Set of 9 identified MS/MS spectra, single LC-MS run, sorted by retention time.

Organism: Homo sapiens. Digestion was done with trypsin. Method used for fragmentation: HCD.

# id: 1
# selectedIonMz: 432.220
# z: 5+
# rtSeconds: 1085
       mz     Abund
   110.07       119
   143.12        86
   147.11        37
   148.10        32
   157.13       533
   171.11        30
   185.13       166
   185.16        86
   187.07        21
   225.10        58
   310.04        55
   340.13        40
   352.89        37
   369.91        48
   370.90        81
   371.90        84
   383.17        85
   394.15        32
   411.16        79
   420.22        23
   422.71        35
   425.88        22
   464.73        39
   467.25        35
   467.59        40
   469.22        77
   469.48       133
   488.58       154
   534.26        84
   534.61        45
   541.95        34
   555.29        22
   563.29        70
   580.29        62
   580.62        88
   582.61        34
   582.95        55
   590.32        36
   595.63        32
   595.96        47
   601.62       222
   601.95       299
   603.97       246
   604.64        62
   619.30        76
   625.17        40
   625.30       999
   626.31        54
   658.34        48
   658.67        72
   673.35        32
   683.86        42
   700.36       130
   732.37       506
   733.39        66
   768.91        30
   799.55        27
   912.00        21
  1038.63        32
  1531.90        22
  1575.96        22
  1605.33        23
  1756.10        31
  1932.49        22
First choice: ALVADSHPESERISM[+15.9949]RQSK (confidence 90%)
Peak identities:
mz,ion
147.11,y1
732.37,y12++
488.58,y12+++
534.26,y13+++
601.62,y15+++
625.30,y16+++
185.13,b2
700.36,y12-CH4SO++
157.13,a2
143.12,int(VA-CO)
171.11,int(VA)
187.07,int(AD)
225.10,int(SH)
411.16,int(ADSH)
110.07,immonium H
601.95,y15+++ isotope

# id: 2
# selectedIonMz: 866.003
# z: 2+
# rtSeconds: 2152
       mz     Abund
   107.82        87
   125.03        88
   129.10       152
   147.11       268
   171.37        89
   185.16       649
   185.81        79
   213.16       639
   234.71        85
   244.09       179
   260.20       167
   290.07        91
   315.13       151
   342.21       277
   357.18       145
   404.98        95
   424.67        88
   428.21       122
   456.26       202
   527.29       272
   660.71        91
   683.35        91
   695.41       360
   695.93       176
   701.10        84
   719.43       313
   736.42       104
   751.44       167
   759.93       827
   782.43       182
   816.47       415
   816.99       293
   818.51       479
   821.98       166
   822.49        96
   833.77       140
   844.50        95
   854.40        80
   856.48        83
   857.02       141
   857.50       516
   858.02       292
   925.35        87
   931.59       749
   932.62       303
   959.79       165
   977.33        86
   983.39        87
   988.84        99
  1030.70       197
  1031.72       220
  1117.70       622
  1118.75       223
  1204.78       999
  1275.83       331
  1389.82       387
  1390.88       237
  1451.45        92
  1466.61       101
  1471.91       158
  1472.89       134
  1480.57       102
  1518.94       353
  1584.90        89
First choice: VLENASSVIVTRTTIK (confidence 99%)
Peak identities:
mz,ion
147.11,y1
260.20,y2
719.43,y6
818.51,y7
931.59,y8
1117.70,y10
1389.82,y13
695.41,y13++
759.93,y14++
816.47,y15++
213.16,b2
342.21,b3
527.29,b5
736.42,b14++
1584.90,b15
129.10,y1-H2O
683.35,b7-H2O
185.16,a2
857.50,precursor-NH3++
244.09,int(EN)
357.18,int(LEN)
428.21,int(LENA)

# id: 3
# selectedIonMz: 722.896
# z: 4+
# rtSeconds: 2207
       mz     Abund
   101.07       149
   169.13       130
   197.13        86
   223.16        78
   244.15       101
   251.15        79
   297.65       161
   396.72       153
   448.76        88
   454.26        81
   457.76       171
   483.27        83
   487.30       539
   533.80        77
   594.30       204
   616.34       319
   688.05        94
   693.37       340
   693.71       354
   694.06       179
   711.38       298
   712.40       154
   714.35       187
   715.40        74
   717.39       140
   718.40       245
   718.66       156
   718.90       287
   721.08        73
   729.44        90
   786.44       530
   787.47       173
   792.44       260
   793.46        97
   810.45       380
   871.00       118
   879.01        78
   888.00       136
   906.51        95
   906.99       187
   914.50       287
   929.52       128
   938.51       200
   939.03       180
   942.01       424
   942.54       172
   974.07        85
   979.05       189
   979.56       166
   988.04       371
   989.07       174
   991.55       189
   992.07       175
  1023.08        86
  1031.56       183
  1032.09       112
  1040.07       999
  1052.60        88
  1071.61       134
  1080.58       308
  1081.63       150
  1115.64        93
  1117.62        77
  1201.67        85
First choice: [+42.0106]-DGRLQVVPVAANQREVTVQGLEPSRK (confidence 90%)
Peak identities:
mz,ion
487.30,y4
244.15,y4++
616.34,y5
786.44,y7
914.50,y8
457.76,y8++
942.01,y17++
991.55,y18++
1040.07,y19++
693.71,y19+++
711.38,b6
810.45,b7
454.26,b8++
938.51,b17++
988.04,b18++
1080.58,b20++
712.40,y6-NH3
448.76,y8-H2O++
1031.56,y19-NH3++
594.30,b5-H2O
297.65,b5-H2O++
693.37,b6-H2O
792.44,b7-H2O
396.72,b7-H2O++
979.05,b18-H2O++
718.40,precursor-H2O++++
169.13,int(VP-CO)
197.13,int(VP)
101.07,immonium Q

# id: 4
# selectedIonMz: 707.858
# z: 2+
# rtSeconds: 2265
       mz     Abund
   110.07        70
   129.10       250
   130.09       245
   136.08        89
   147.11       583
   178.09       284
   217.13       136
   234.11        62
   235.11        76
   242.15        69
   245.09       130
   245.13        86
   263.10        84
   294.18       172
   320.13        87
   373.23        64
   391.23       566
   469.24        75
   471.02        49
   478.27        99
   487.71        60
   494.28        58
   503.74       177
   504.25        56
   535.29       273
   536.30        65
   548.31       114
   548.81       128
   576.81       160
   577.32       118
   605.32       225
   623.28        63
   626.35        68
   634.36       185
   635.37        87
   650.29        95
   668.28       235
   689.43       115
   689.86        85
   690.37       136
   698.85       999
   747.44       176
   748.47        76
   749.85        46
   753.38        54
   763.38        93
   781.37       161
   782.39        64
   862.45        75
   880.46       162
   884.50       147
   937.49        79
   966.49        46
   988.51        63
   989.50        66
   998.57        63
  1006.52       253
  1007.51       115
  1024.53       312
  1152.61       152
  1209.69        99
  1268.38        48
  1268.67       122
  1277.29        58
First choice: [+42.0106]-YGGPNHIVGSPFK (confidence 99%)
Peak identities:
mz,ion
147.11,y1
294.18,y2
391.23,y3
478.27,y4
535.29,y5
634.36,y6
747.44,y7
884.50,y8
1152.61,y11
576.81,y11++
605.32,y12++
263.10,b2
320.13,b3
668.28,b6
781.37,b7
469.24,b9++
129.10,y1-H2O
130.09,y1-NH3
245.09,b2-H2O
503.74,b10-H2O++
178.09,a1
235.11,a2
698.85,precursor-H2O++
217.13,int(PF-CO)
245.13,int(PF)
110.07,immonium H
136.08,immonium Y

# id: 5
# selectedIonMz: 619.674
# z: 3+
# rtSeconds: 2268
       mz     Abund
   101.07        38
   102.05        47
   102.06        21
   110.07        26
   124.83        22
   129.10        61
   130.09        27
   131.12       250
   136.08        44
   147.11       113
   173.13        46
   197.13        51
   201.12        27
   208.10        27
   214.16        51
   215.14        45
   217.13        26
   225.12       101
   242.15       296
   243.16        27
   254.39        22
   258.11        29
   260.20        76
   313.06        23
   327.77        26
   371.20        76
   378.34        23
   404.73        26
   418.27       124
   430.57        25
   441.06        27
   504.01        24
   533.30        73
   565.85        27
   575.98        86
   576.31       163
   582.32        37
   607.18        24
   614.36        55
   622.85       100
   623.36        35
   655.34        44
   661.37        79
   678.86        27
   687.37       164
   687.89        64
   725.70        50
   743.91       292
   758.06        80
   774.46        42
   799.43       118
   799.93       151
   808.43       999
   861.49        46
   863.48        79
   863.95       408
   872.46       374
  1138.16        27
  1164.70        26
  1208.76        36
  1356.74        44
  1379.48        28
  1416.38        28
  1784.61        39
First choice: LQELENRLSLQDGTLK (confidence 99%)
Peak identities:
mz,ion
147.11,y1
260.20,y2
418.27,y4
533.30,y5
622.85,y11++
687.37,y12++
743.91,y13++
808.43,y14++
872.46,y15++
242.15,b2
371.20,b3
129.10,y1-H2O
130.09,y1-NH3
201.12,y4-NH3++
678.86,y12-NH3++
799.43,y14-H2O++
799.93,y14-NH3++
863.95,y15-NH3++
225.12,b2-NH3
214.16,a2
197.13,int(TL-H2O)
215.14,int(TL)
258.11,int(QE)
101.07,immonium Q
102.05,immonium E

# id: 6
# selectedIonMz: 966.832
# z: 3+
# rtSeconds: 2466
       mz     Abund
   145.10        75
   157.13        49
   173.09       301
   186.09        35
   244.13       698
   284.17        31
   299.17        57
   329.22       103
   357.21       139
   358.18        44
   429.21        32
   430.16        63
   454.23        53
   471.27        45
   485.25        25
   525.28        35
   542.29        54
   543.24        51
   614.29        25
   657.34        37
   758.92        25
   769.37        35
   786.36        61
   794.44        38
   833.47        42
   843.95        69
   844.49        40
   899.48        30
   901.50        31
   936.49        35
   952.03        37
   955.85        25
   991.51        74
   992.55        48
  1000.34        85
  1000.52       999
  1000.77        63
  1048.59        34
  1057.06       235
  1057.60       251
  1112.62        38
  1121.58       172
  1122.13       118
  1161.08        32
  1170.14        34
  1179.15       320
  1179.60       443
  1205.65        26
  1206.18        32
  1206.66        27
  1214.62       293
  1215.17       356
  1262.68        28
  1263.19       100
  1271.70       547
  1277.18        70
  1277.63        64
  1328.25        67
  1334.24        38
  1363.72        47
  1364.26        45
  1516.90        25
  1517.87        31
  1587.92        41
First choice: TAAINADELPTDVAGGEVLLDRHQQHK (confidence 90%)
Peak identities:
mz,ion
284.17,y2
843.95,y15++
1000.52,y18++
1057.06,y19++
1121.58,y20++
1214.62,y22++
173.09,b2
244.13,b3
357.21,b4
542.29,b6
786.36,b8
991.51,y18-H2O++
454.23,b5-NH3
145.10,a2
329.22,a4
186.09,int(NA)
299.17,int(AIN)
430.16,int(NADE)

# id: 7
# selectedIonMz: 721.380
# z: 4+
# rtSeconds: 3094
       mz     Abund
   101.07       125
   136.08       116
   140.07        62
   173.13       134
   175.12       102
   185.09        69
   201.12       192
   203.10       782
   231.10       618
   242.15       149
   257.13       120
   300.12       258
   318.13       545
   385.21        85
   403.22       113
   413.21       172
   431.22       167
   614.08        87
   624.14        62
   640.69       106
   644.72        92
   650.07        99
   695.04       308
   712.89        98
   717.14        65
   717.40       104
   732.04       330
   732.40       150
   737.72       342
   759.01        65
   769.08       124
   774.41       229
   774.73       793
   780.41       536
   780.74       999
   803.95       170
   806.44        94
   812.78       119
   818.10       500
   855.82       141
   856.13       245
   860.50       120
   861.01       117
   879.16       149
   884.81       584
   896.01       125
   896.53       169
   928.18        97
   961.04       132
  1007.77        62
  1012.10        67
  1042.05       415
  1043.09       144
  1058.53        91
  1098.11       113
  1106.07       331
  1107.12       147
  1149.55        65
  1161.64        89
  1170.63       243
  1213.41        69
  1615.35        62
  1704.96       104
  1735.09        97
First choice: TESLIQQYEAISLLNSERYARLER (confidence 90%)
Peak identities:
mz,ion
175.12,y1
1042.05,y17++
695.04,y17+++
1106.07,y18++
737.72,y18+++
780.41,y19+++
818.10,y20+++
884.81,y22+++
231.10,b2
318.13,b3
431.22,b4
300.12,b3-H2O
413.21,b4-H2O
203.10,a2
403.22,a4
173.13,int(SL-CO)
201.12,int(SL)
242.15,int(IQ)
257.13,int(QQ)
101.07,immonium Q
136.08,immonium Y
780.74,y19+++ isotope

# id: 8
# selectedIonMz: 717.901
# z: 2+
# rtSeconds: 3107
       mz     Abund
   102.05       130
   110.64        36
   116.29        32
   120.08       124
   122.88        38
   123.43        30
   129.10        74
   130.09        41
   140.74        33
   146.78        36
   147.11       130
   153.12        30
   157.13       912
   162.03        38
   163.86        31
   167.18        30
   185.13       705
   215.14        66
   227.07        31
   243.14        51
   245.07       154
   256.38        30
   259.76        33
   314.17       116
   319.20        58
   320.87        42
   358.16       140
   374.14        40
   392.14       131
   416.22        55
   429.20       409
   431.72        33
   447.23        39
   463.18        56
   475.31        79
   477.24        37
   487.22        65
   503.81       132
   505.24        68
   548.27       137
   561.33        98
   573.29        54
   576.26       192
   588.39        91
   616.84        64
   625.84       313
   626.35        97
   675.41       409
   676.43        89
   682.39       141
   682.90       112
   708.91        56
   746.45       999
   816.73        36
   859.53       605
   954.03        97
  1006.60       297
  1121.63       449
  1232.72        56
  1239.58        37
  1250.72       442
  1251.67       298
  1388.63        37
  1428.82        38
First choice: ALEDFLASLRTAK (confidence 99%)
Peak identities:
mz,ion
147.11,y1
319.20,y3
675.41,y6
746.45,y7
859.53,y8
1006.60,y9
503.81,y9++
1121.63,y10
561.33,y10++
625.84,y11++
682.39,y12++
185.13,b2
314.17,b3
429.20,b4
576.26,b5
129.10,y1-H2O
130.09,y1-NH3
157.13,a2
548.27,a5
215.14,int(LE-CO)
227.07,int(ED-H2O)
243.14,int(LE)
245.07,int(ED)
358.16,int(LED)
374.14,int(EDF-H2O)
392.14,int(EDF)
102.05,immonium E
120.08,immonium F

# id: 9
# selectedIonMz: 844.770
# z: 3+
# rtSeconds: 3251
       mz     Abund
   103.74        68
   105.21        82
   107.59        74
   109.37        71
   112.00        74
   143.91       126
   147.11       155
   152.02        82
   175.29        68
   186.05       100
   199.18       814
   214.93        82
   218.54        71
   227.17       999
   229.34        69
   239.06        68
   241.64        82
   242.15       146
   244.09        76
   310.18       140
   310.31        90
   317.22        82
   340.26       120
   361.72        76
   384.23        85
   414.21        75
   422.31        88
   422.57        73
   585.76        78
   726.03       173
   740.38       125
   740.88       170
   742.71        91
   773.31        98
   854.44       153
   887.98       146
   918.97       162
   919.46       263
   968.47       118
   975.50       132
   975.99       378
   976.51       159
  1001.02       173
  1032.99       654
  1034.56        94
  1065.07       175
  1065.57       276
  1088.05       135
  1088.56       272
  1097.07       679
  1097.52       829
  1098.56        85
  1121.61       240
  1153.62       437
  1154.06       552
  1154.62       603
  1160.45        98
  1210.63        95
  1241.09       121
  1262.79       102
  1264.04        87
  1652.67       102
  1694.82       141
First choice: LLIQDLEDIEQRVPVM[+15.9949]DAQYK (confidence 90%)
Peak identities:
mz,ion
147.11,y1
310.18,y2
975.50,y16++
1032.99,y17++
227.17,b2
340.26,b3
199.18,a2